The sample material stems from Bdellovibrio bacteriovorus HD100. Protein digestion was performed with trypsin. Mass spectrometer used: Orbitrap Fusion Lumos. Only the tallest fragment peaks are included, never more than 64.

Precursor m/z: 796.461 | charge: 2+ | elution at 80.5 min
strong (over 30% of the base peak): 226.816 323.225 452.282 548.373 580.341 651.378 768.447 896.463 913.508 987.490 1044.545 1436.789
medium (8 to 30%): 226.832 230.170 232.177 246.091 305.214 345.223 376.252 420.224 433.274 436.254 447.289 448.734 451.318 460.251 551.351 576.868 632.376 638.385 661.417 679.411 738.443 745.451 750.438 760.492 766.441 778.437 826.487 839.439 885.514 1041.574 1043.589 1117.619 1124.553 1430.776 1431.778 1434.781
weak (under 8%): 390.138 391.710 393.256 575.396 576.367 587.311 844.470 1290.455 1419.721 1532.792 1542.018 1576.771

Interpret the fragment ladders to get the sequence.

Precursor m/z 796.461, charge 2+, neutral mass 1590.907 Da.

y ladder, starting at 19.018 for water plus a proton, read from the C-terminus:
y1 451.318: +432.300 = K(+304.21)
y2 548.373: +97.055 = P
y3 679.411: +131.038 = M
y4 826.487: +147.076 = F
y6 1041.574: +215.087 = a gap consistent with N + T, or Q + S
Step from the final y ion to the whole peptide (MH+): 550.34 = a gap consistent with F + V, after taking off the terminal +304.21

The b series is read from the N-terminus and starts from a proton (1.007):
b1 452.282: +451.275 = F with the terminal +304.21
b2 551.351: +99.069 = V
b3 638.385: +87.034 = S
b4 766.441: +128.056 = Q
b5 913.508: +147.067 = F
b6 1044.545: +131.037 = M
The last b ion falls 529.36 short of MH+ minus water, which corresponds to a gap consistent with K(+304.21) + P

Calculated mass 1590.909 Da; matched peptide [TMTpro]-FVSQFMPK[TMTpro].

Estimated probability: 99%
Annotated peaks:
  305.214 whole tag
  451.318 y1
  452.282 b1
  548.373 y2
  551.351 b2
  638.385 b3
  679.411 y3
  738.443 a4
  766.441 b4
  826.487 y4
  885.514 a5
  913.508 b5
  1041.574 y6
  1044.545 b6